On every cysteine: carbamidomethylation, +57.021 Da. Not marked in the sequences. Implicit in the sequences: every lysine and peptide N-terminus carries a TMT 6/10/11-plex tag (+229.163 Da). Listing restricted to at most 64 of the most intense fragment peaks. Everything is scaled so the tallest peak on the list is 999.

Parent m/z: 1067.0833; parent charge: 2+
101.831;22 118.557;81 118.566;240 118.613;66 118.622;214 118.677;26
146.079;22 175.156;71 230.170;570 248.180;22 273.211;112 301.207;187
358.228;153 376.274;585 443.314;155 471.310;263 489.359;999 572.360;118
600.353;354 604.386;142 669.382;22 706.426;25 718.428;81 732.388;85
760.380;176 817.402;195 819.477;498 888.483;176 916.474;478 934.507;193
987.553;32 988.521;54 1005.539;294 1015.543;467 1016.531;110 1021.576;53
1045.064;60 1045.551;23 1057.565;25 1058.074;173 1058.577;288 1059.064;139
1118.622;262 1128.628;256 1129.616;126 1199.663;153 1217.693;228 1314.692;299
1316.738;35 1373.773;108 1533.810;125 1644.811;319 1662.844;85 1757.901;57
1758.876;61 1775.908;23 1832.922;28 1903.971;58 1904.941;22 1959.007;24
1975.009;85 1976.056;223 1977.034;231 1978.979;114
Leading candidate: AGLECGVVLADTNDIK (confidence 99%)
Modified residues: only the fixed ones; Calculated mass: 2132.1553 Da; Precursor mass error: -1.5 ppm; Share of listed intensity explained: 79%; Source protein: Translation initiation factor IF-2 (infB, A0A5P6NE45); Location: 813-828; Order not shown by the fragments: none
What each peak is:
230.17,whole tag
273.21,a1
301.21,b1
358.23,b2
376.27,y1
443.31,a3
471.31,b3
489.36,y2
572.36,a4
600.35,b4
604.39,y3
718.43,y4
732.39,a5
760.38,b5
817.40,b6
819.48,y5
888.48,y14++
916.47,b7
934.51,y6
987.55,a8
988.52,y7-NH3
1005.54,y7
1015.54,b8
1058.07,p-H2O++
1058.58,p-NH3++
1118.62,y8
1128.63,b9
1199.66,b10
1217.69,y9
1314.69,b11
1373.77,y11
1533.81,y12
1644.81,b14
1662.84,y13
1757.90,b15

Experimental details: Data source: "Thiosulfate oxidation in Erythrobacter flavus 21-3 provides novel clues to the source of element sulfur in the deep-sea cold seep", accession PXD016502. The biological material was derived from Qipengyuania flava. Sample details: strain: 21-3; genome: CP032228; material: cells; genotype: wild type; medium: 2216E marine broth in artificial seawater. Enzyme: trypsin. Measured on Q Exactive Plus (HCD).